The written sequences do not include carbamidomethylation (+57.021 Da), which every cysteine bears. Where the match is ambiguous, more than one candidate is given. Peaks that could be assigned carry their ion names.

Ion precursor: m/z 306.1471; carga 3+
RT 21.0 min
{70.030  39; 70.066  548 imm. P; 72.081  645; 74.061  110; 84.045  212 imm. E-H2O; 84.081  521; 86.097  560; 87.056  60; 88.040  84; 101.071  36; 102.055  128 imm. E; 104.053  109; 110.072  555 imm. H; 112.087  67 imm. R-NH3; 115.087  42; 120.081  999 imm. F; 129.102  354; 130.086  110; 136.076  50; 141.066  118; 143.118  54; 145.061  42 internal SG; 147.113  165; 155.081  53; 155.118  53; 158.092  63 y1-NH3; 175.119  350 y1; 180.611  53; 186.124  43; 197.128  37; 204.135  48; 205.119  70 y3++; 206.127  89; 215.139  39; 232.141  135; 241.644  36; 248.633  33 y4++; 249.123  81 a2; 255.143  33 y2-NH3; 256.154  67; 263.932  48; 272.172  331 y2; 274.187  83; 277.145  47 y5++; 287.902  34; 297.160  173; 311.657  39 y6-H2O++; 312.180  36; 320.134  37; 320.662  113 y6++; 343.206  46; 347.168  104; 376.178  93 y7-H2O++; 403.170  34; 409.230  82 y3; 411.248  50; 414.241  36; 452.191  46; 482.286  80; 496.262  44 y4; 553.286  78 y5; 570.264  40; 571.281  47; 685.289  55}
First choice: FESGSHPR (secure, 99%)
Monoisotopic mass: 915.4199 Da
Explained intensity: 46%
Bond coverage: 6 of 7
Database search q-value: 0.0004
Protein match: Guanylate cyclase soluble subunit alpha-2 (GUCY1A2, P33402)
Location: 647-654
Species: Homo sapiens
Neutral mass: 915.419 Da
Order taken from the database: F1-E2

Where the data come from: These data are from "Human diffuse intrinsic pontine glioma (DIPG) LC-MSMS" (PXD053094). The specimen is from Homo sapiens. Sample conditions: material: anti-Flag immunoprecipitate from whole-cell lysate; extract: Flag affinity pull-down, SDS-PAGE gel bands. Cleaved with trypsin. Fragmentation by HCD; spectra measured on Q Exactive HF.